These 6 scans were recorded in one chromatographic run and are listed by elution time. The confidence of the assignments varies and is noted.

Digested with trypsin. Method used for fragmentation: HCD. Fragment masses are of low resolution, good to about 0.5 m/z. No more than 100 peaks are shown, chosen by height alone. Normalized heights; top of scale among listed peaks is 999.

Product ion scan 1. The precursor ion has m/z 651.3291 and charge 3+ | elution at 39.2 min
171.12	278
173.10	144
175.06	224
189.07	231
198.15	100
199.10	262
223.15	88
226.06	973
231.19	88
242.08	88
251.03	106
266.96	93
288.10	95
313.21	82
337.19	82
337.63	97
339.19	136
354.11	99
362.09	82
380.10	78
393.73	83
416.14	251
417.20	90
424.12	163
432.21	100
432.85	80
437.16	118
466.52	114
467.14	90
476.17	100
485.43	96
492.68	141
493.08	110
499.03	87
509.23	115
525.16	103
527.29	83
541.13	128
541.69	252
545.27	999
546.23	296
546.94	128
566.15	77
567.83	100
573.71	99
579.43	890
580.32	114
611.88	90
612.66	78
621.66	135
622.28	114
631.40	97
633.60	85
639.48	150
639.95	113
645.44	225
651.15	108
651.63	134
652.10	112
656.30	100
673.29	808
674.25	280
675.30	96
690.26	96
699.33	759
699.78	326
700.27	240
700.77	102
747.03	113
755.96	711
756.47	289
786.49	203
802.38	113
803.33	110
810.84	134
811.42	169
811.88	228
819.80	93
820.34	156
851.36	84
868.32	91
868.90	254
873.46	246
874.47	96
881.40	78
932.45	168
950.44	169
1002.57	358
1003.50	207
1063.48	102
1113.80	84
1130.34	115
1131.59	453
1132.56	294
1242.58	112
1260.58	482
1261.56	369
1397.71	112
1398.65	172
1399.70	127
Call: ESPQLHEEESLKEQLR
Certainty: almost certain
Alternatives: none found
Formula: C82H134N24O31
Intensity explained: 50%
Annotation:
175.06,y1
189.07,a2
288.10,y2
337.19,y5^2
393.73,y6^2
416.14,y3
417.20,y3 isotope
424.12,b4-H2O
476.17,b8^2
545.27,y4
546.23,y4 isotope
566.15,y9^2
579.43,y14^3
645.44,precursor-H2O^3
656.30,y5-NH3
673.29,y5
699.33,y11^2
755.96,y12^2
786.49,y6
820.34,y13^2
868.90,y14^2
873.46,y7
874.47,y7 isotope
881.40,b15-NH3^2
950.44,b8
1002.57,y8
1003.50,y8 isotope
1131.59,y9
1132.56,y9 isotope
1260.58,y10
1261.56,y10 isotope
1397.71,y11

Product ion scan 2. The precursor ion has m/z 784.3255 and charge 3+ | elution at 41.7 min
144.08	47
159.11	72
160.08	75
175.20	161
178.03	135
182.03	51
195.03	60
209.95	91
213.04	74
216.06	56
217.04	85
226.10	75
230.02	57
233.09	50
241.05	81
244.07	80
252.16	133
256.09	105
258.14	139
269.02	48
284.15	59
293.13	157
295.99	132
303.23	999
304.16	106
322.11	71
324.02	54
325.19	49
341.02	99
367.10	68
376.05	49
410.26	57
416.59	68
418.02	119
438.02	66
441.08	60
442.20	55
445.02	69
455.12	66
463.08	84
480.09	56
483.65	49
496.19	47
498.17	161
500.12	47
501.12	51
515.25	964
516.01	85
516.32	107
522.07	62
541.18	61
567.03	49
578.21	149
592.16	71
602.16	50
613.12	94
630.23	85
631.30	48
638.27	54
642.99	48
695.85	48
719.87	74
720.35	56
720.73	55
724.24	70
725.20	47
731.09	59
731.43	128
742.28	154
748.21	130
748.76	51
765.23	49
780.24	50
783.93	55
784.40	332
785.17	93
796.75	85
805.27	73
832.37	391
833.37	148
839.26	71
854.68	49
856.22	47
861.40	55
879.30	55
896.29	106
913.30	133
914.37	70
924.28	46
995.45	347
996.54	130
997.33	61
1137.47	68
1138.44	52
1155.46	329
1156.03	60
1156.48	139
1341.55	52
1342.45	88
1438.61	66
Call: [Carbamidomethyl]-NPDNDENGPWC[Carbamidomethyl]YTTDPDKR
Certainty: about even
Alternatives: NPD[Carbamidomethyl]NDENGPWC[Carbamidomethyl]YTTDPDKR [less likely]
Annotation under the best match:
144.08,a1
159.11,Imm-W
175.20,y1
209.95,y3^2
241.05,a2
252.16,b2-NH3
258.14,y4^2
269.02,b2
303.23,y2
367.10,b3-NH3
498.17,b4
515.25,y4
578.21,y9^2
613.12,b5
630.23,y5
719.87,y11^2
724.24,b6-H2O
731.43,y6
742.28,b6
748.21,y12^2
805.27,y13^2
832.37,y7
833.37,y7 isotope
839.26,b7-NH3
856.22,b7
896.29,b8-NH3
913.30,b8
914.37,b8 isotope
995.45,y8
996.54,y8 isotope
1137.47,y9-H2O
1155.46,y9
1341.55,y10
1438.61,y11

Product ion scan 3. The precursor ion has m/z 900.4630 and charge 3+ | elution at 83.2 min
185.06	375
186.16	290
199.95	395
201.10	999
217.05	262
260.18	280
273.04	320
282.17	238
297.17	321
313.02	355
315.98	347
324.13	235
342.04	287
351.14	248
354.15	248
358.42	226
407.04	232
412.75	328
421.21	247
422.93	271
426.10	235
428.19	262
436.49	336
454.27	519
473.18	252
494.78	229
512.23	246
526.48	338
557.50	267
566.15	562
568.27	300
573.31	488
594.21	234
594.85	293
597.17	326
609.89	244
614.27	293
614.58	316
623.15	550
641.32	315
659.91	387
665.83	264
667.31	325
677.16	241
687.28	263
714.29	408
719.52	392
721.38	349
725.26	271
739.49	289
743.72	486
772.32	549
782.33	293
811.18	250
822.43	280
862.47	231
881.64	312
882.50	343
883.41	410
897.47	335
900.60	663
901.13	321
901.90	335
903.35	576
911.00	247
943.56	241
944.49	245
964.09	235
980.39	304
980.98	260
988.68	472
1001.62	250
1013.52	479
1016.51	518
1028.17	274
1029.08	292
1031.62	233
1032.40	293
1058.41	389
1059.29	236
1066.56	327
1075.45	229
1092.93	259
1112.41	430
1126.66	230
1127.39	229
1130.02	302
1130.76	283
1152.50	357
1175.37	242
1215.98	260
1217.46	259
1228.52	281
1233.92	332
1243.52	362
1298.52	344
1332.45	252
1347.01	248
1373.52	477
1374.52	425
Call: [Carbamidomethyl]-KLEGDSTDLNDQIAELQAQIAELK
Certainty: about even
Alternatives: K[Carbamidomethyl]LEGDSTDLNDQIAELQAQIAELK [less likely]
Annotation under the best match:
260.18,y2
282.17,b2-NH3
351.14,y6^2
428.19,b3
573.31,y5
687.28,b6 or b12^2
743.72,b13^2
772.32,y7
903.35,b8
1013.52,y9
1016.51,b9
1228.52,b11-NH3
1373.52,b12
1374.52,b12 isotope

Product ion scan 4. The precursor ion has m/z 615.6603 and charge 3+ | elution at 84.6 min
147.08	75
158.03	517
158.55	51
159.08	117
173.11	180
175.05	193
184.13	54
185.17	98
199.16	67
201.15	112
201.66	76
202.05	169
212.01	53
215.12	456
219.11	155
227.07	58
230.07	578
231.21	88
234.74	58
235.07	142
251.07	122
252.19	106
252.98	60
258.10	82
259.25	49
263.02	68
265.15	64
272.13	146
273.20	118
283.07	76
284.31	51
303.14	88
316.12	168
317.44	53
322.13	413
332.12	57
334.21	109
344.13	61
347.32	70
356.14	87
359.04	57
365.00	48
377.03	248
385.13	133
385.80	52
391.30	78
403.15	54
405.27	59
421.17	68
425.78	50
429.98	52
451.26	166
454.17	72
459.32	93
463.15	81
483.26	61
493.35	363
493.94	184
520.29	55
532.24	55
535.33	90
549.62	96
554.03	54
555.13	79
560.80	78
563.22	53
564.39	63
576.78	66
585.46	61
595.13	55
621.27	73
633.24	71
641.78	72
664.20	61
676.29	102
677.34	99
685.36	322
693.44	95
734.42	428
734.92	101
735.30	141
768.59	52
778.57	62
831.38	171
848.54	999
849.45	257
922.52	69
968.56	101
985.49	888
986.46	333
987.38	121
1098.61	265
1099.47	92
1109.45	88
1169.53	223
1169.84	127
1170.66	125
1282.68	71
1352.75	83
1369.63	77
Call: [Carbamidomethyl]-GDFVSLALHNGLLEFR
Certainty: about even
Alternatives: GD[Carbamidomethyl]FVSLALHNGLLEFR [less likely]
Annotation under the best match:
158.03,y1-NH3
175.05,y1
202.05,a2
212.01,b2-H2O
230.07,b2
322.13,y2
377.03,b3
451.26,y3
493.35,y8^2
549.62,y9^2
563.22,b5
564.39,y4
676.29,b6
677.34,y5
685.36,y12^2
734.42,y6
734.92,y13^2
831.38,y7-NH3
848.54,y7
849.45,y7 isotope
985.49,y8
986.46,y8 isotope
1098.61,y9
1099.47,y9 isotope
1169.53,y10
1282.68,y11
1352.75,y12-NH3
1369.63,y12

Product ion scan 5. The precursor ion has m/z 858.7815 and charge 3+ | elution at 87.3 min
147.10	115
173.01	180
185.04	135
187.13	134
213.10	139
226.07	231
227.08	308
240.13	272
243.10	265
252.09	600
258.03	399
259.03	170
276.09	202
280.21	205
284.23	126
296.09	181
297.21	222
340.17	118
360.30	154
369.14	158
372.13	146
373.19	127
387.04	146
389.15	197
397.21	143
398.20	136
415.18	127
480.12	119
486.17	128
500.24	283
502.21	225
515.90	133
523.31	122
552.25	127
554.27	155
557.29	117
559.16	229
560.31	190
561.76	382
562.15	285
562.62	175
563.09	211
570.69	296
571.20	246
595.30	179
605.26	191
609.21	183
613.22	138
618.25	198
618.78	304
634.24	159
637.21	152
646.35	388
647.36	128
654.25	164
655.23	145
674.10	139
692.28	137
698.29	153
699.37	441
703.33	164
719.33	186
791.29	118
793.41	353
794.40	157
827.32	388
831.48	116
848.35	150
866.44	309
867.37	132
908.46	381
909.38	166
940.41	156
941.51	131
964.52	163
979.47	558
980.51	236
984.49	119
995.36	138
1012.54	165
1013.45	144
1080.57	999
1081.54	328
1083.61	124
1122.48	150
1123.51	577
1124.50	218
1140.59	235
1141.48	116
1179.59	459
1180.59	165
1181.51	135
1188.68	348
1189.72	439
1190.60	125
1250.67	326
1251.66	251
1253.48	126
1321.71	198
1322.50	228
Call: QK[Carbamidomethyl]PELTEEQLAAVTADFSGLLEK
Certainty: about even
Alternatives: QKPE[Carbamidomethyl]LTEEQLAAVTADFSGLLEK [less likely]; [Carbamidomethyl]-QKPELTEEQLAAVTADFSGLLEK [less likely]; QKPELTE[Carbamidomethyl]EQLAAVTADFSGLLEK [less likely]
Annotation under the best match:
147.10,y1
276.09,y2
389.15,y3
397.21,y7^2
502.21,y4
646.35,y6
647.36,y6 isotope
698.29,b12^2
793.41,y7
794.40,y7 isotope
866.44,b7-NH3
867.37,b7-NH3 isotope
908.46,y8
909.38,y8 isotope
979.47,y9
980.51,y9 isotope
984.49,a8
1012.54,b8
1080.57,y10
1081.54,y10 isotope
1122.48,b9-H2O
1123.51,b9-NH3
1124.50,b9-NH3 isotope
1140.59,b9
1141.48,b9 isotope
1179.59,y11
1180.59,y11 isotope
1250.67,y12
1251.66,y12 isotope
1321.71,y13

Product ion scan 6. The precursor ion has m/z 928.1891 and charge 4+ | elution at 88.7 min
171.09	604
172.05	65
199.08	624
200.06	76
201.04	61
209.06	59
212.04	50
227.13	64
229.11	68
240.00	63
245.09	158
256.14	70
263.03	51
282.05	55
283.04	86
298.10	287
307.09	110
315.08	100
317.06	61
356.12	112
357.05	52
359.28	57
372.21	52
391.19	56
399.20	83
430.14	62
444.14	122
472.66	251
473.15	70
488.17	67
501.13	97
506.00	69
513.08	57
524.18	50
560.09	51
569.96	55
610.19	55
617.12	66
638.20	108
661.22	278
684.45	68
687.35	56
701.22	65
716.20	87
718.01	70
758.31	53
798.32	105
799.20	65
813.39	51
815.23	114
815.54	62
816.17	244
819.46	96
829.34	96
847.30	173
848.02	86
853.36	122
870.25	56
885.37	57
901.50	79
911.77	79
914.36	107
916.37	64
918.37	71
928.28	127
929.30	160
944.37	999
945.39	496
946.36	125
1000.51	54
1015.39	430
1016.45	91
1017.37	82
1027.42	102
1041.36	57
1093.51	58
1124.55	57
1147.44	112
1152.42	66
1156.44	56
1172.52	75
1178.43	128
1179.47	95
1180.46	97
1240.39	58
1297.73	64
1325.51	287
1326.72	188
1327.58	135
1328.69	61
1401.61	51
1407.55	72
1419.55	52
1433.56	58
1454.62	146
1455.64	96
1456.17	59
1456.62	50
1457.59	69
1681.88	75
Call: VVVAENFDEIVNNEDKDVLIEFYAPWC[Carbamidomethyl]GHC[Carbamidomethyl]K
Certainty: highly likely
Alternatives: none found
Formula: C166H245N41O52S2
Intensity explained: 47%
Annotation:
171.09,a2
199.08,b2
298.10,b3
307.09,y2
444.14,y3
472.66,y7^2
501.13,y4
661.22,y5
829.34,y6-H2O
847.30,y6
944.37,y7
945.39,y7 isotope
1015.39,y8
1016.45,y8 isotope
1178.43,y9
1179.47,y9 isotope
1297.73,y21^2
1325.51,y10
1454.62,y11
1455.64,y11 isotope